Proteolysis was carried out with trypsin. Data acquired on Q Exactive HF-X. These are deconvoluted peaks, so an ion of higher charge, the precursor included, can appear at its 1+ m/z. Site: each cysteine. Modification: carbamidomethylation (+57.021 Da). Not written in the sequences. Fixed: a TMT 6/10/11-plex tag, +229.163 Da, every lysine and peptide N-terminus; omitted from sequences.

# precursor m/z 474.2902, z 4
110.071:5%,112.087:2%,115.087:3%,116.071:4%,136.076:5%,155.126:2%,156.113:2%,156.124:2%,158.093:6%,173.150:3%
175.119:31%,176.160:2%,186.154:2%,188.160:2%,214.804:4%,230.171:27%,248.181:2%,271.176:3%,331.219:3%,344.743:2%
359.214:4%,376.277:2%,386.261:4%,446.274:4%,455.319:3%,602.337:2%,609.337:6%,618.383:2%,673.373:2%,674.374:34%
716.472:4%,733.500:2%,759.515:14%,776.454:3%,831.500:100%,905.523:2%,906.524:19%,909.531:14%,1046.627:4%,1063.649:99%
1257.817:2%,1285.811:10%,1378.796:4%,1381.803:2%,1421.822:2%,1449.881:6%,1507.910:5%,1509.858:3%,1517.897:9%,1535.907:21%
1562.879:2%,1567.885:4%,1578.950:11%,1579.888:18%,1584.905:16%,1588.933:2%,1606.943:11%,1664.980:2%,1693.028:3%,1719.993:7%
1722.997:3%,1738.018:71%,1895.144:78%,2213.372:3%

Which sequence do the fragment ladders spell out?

The precursor has m/z 474.2902 and charge 4+, which gives a neutral mass of 1893.132 Da.

The y series is read from the C-terminus and starts from water plus a proton (19.018):
y1 175.119: +156.101 = R
y ion 446.274: +271.155 = a stretch that the mass alone does not identify
y ion 609.337: +163.063 = Y
y ion 1063.649: +454.312 = a gap consistent with K(+229.16) + P
Gap between the last y ion and the whole peptide (MH+): 830.49 = a stretch that the mass alone does not identify

Starting from a proton (1.007), the b series reads from the N-terminus:
b1 359.214: +358.207 = E with the terminal +229.16
b2 716.472: +357.258 = K(+229.16)
b3 831.500: +115.028 = D
b5 1285.811: +454.311 = a gap consistent with K(+229.16) + P
b7 1535.907: +250.096 = a gap consistent with S + Y
b8 1606.943: +71.036 = A
Last b -> MH+ - H2O (whole peptide): 269.19 = a gap consistent with L/I + R

Between the cleavages of b 1535.907 and y 446.274, by the precursor mass: 87.03 = S
Between the cleavages of b 1606.943 and y 175.119, by the precursor mass: 113.08 = L/I

These singly charged ions give only part of the sequence: EKD<454.311>YSALR. Read L as L or I.

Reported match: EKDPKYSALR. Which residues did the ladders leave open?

The gap of 454.311 is PK(+229.16), calculated 454.311.
Calculated mass 1893.129 Da; observed 1893.132 Da.

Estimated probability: 0.99
Marked peaks: 112.087 -> immonium R-17; 136.076 -> immonium Y; 158.093 -> y1-17; 175.119 -> y1; 230.171 -> intact tag; 271.176 -> y2-17; 331.219 -> a1; 359.214 -> b1; 446.274 -> y4; 455.319 -> int PK; 609.337 -> y5; 618.383 -> int PKY; 716.472 -> b2; 776.454 -> int PKYSA; 831.500 -> b3; 1046.627 -> y7-17; 1063.649 -> y7; 1257.817 -> a5; 1285.811 -> b5; 1507.910 -> a7; 1517.897 -> b7-18; 1535.907 -> b7; 1578.950 -> a8; 1588.933 -> b8-18; 1606.943 -> b8